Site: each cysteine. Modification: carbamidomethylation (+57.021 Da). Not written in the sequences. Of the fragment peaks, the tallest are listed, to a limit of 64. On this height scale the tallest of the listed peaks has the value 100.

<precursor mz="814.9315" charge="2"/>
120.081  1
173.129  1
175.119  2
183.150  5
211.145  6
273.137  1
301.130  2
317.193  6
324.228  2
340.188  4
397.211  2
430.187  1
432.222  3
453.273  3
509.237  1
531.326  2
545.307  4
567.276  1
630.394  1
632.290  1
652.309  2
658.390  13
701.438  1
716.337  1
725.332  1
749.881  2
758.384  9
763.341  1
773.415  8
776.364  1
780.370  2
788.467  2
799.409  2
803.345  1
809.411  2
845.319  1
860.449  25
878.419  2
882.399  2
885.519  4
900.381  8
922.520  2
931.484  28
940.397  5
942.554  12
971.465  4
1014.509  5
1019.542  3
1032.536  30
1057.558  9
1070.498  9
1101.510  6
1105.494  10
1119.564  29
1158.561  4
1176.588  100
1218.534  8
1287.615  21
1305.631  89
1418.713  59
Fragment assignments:
  175.119 y1
  317.193 y3
  432.222 y4
  545.307 y5
  658.390 y6
  773.415 y7
  860.449 y8
  931.484 y9
  1032.536 y10
  1119.564 y11
  1176.588 y12
  1305.631 y13
  1418.713 y14
  758.384 y15(2+)
  211.145 b2
  324.228 b3
  453.273 b4
  971.465 b10
  1287.615 y13-H2O
  749.881 y15-NH3(2+)
  183.150 a2
  340.188 int(PLE)
  397.211 int(PLEG)
Assignment: LPLEGSTASDIIDAAR
Match confidence: firm, 99%
Mods: none
Molecular formula: C69H117N19O26
Mass error: +4.1 ppm
Bond coverage: 14 of 15
Protein's organism: Toxoplasma gondii
Measured neutral mass: 1627.848 Da
Order taken from the database: none

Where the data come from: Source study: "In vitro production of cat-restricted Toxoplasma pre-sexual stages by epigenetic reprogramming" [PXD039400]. The study's record names Homo sapiens and Toxoplasma gondii RH. Experimental condition: strain: RH AP2XII-1 mAID / AP2XI-2 mAID; material: infected human foreskin fibroblast cells; genotype: AP2XII-1 and AP2XI-2 conditional double knockdown (auxin-inducible degron); treatment: indole-3-acetic acid (AP2 depletion); time: 48 h; medium: DMEM with 10% fetal bovine serum. The digesting enzyme was trypsin. The experiment used Q Exactive HF as its mass spectrometer.